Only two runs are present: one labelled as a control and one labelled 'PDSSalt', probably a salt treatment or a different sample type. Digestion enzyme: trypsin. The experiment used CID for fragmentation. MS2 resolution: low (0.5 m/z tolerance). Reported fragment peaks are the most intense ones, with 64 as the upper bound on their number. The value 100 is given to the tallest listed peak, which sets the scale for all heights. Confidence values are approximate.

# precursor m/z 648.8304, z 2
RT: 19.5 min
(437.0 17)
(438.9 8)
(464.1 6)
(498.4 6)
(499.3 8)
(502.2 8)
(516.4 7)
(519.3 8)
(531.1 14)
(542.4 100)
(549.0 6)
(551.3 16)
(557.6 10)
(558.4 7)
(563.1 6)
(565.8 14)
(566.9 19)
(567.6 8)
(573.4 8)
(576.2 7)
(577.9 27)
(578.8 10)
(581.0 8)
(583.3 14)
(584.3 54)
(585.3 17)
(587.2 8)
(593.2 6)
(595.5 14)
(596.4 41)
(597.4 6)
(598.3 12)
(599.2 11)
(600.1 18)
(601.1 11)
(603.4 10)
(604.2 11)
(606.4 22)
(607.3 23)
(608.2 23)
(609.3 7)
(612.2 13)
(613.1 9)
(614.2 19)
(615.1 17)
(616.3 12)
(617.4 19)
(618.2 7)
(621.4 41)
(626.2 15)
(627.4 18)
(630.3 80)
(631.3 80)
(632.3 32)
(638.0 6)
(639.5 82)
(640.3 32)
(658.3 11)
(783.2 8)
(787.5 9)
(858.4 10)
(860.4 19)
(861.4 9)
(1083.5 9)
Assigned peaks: y7 = 658.3, y8 = 787.5, y9 = 858.4, y12 = 1083.5, y12^2 = 542.4, y13^2 = 577.9, y6-H2O = 583.3, y6-NH3 = 584.3, y6-NH3+i = 585.3
Proposed sequence: AAAPGAAEGATGQPK, confident, 98%
Mods: none
Elemental formula: C54H89N17O20
Monoisotopic mass: 1295.6470 Da
Error: -0.6 ppm
Explained intensity: 21%
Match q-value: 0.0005
Stretches of unproven order: P4-A6, G9-K15